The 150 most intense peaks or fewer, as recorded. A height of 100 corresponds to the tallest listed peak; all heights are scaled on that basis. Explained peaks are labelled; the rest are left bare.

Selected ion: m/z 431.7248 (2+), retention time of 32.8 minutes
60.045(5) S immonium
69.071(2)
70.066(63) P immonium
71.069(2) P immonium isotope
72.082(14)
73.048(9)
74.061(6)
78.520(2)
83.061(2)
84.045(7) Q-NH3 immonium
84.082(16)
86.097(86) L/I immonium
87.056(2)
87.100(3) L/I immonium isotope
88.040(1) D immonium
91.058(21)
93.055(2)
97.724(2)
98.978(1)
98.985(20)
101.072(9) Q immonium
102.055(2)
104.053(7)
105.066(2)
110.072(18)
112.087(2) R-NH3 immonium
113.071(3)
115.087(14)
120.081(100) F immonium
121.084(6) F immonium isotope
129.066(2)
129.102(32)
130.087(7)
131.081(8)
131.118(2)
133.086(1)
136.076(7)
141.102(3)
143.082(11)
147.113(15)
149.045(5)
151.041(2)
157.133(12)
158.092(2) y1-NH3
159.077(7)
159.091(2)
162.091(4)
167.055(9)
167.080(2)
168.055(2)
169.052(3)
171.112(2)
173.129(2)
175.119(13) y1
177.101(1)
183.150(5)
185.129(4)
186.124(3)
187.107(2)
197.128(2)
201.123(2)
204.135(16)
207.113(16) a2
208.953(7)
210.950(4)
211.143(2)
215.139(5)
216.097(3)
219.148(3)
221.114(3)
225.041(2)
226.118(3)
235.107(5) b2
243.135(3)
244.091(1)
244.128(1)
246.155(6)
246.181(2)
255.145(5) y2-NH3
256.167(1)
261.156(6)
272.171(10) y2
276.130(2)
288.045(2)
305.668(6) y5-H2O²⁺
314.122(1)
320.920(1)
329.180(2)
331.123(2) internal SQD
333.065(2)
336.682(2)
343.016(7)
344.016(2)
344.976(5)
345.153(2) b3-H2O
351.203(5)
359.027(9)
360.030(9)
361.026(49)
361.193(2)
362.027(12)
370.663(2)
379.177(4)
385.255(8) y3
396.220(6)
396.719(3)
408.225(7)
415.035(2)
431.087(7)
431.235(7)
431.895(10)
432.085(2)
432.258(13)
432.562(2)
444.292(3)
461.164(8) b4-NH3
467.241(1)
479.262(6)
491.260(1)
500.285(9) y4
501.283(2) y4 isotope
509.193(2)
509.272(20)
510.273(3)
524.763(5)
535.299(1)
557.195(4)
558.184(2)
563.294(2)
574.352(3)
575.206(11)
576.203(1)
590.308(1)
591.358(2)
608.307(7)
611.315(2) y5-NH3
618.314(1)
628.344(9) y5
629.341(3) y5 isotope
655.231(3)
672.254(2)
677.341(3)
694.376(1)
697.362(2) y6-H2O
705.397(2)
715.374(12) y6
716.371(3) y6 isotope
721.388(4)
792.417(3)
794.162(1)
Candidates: {"FSQDLPR": "99%"}
Modified residues: none
Molecular formula: C38H59N11O12
Precursor error: +0.7 ppm
Explained intensity: 38%
Cleavages seen: 6 of 6
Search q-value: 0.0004
Source protein: MRN complex-interacting protein (MRNIP, Q6NTE8)
Protein positions: 142-148
Neutral mass: 861.435 Da
Residues the ladder does not order: none

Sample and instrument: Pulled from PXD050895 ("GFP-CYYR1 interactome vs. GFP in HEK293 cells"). Source species: Homo sapiens. Sample conditions: strain: HEK293; material: cell lysate; extract: GFP-Trap affinity pull-down. Proteins were digested with trypsin. How were the spectra acquired? On Q Exactive HF-X, using HCD.